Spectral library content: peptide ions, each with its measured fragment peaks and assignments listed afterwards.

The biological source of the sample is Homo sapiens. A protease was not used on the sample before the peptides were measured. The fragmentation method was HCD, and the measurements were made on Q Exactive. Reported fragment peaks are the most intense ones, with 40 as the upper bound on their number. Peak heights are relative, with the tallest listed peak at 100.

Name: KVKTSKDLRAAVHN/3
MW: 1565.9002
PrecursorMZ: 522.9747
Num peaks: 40
110.072 58 immonium H
122.081 13
129.102 100
133.061 17 y1
167.055 12
169.052 10
183.148 11
228.171 9 b2
253.093 6 y2-NH3
270.119 22 y2
299.062 11
300.062 13
301.059 45
303.058 20
310.703 12
324.702 10
333.706 8
346.975 6
359.028 7
382.215 12 y7-NH3++
390.727 65 y7++
419.032 14
469.624 15
484.958 7
485.295 8
485.360 13
511.332 16
517.302 11 p-NH3+++
555.809 6 y10++
590.353 8
604.851 10
606.327 16 y11++
613.355 7
648.396 6
649.400 23 b12++
661.869 12
670.373 21 y12++
719.912 10 y13++
769.456 7 b7-H2O
787.467 19 b7
Chance of being right: 99%

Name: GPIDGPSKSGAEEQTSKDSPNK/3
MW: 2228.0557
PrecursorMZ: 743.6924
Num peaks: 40
155.081 100 b2
167.056 38
183.148 19
239.095 21
240.171 20 a3
268.165 16 b3
299.062 93
301.060 54
344.975 12
355.070 12
358.209 27 y3
359.028 41
361.026 32
383.194 40 b4
415.038 13
417.035 17
445.242 41 y4
560.271 16 y5
567.277 15 y10++
616.302 12
688.363 11 y6
711.363 17
737.697 20 p-H2O+++
738.353 15
739.347 15 y14++
775.393 26 y7
876.440 45 y8
892.918 17 b18++
895.434 27 y17++
914.937 12 y18-H2O++
915.438 21 y18-NH3++
923.940 72 y18++
972.445 21 y19-H2O++
981.457 63 y19++
1004.501 14 y9
1037.998 19 y20++
1096.540 13 b12
1133.542 12 y10
1225.576 15 b13
1477.671 11 y14
Chance of being right: 99%

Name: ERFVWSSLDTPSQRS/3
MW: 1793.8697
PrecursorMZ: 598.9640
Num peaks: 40
129.102 28
130.065 19
133.086 6
136.076 14
159.092 26 immonium W
173.128 10 int SL-CO
187.086 7
201.124 10 int SL
217.082 13 int DT
229.119 5 int LD
251.150 5
287.651 33 y5++
329.169 5 y6-H2O++
338.175 6 y6++
386.682 8 y7-H2O++
390.210 6 y3
477.240 22 y4
504.290 6 a4
532.288 20 b4
557.266 7 y5-NH3
574.294 100 y5
631.312 7
658.325 6
675.341 41 y6
690.373 5 a5
718.365 19 b5
772.357 25 y7-H2O
784.423 5
787.387 9 b6-H2O
790.368 45 y7
805.398 13 b6
864.435 9 a7
874.419 26 b7-H2O
885.437 5 y8-H2O
892.431 31 b7
903.450 5 y8
947.429 8
977.521 9 a8
1005.516 9 b8
1120.541 22 b9
Chance of being right: 99%

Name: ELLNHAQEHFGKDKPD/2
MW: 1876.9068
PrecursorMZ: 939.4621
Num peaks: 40
129.102 45
138.054 43
168.066 19
186.076 20
204.087 37
215.139 22 a2
231.097 85 y2
243.134 35 b2
244.131 18 int KD
359.193 62 y3
429.246 26 int GKDK
474.223 22 y4
576.314 20
589.306 19 b5-H2O
607.320 18 b5
659.338 20 y6
678.359 27 b6
693.849 18 b12-H2O++
703.360 26
704.839 20 y12++
751.365 28 b13-H2O++
760.367 20 b13++
760.874 27 b13++ 13C
806.403 37 b7
815.407 50 b14-H2O++
824.414 99 b14++
906.948 34
907.444 72
921.950 28
930.451 67 p-H2O++
930.954 100 p-NH3++
935.453 31 b8
936.474 19
943.460 25 y8
1041.507 18
1072.510 28 b9
1073.528 23
1219.592 21 b10
1271.603 36 y11
1519.709 19 b13
Chance of being right: 99%